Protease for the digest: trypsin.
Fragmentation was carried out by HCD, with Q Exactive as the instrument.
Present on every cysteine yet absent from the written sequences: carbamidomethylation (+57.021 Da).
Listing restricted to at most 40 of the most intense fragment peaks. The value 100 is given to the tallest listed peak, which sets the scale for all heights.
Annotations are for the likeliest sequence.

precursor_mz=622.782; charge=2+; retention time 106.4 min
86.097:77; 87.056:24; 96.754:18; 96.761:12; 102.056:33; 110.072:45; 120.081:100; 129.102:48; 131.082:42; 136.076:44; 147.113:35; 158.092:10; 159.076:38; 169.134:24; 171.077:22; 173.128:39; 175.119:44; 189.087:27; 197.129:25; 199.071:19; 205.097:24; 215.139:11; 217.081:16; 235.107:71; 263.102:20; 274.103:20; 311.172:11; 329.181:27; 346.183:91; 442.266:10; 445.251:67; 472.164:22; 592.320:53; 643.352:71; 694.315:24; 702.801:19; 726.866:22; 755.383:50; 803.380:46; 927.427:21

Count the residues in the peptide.
It contains 11 residues.

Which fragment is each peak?
120.081  Imm-F
346.183  y3
445.251  y4
592.320  y5
755.383  y6
136.076  Imm-Y
175.119  y1
131.082  TG-CO internal
159.076  TG internal
102.056  a1
189.087  a2
87.056  Imm-N
472.164  b5-H2O
927.427  y8
274.103  TGD internal
199.071  b2-H2O
217.081  b2
158.092  y1-NH3

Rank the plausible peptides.
ESTGDYFVGNR
Certainty: confident